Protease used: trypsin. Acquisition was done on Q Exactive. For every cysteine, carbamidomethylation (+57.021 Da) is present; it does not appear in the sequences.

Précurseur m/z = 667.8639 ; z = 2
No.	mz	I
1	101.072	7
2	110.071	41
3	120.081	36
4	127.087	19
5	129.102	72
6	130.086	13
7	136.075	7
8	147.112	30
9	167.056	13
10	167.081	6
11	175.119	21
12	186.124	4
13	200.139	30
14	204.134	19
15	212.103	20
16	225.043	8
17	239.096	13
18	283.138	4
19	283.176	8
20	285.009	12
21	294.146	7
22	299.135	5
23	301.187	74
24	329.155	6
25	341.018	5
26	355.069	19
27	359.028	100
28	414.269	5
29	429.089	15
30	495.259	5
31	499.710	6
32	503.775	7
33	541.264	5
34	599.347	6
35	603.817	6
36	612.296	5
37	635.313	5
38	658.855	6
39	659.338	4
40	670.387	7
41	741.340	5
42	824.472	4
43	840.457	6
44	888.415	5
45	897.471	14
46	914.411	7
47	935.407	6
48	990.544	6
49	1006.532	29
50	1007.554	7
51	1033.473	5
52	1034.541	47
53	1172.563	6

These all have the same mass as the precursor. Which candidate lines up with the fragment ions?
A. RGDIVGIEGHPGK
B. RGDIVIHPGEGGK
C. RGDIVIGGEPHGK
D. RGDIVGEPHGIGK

Option A.

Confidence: high
Assigned peaks: 110.071 = H immonium; 129.102 = y1-H2O; 130.086 = y1-NH3; 147.112 = y1; 186.124 = y2-H2O; 204.134 = y2; 283.176 = y3-H2O; 301.187 = y3; 329.155 = b3; 495.259 = y5; 658.855 = precursor-H2O^2; 840.457 = b8; 897.471 = b9; 1034.541 = b10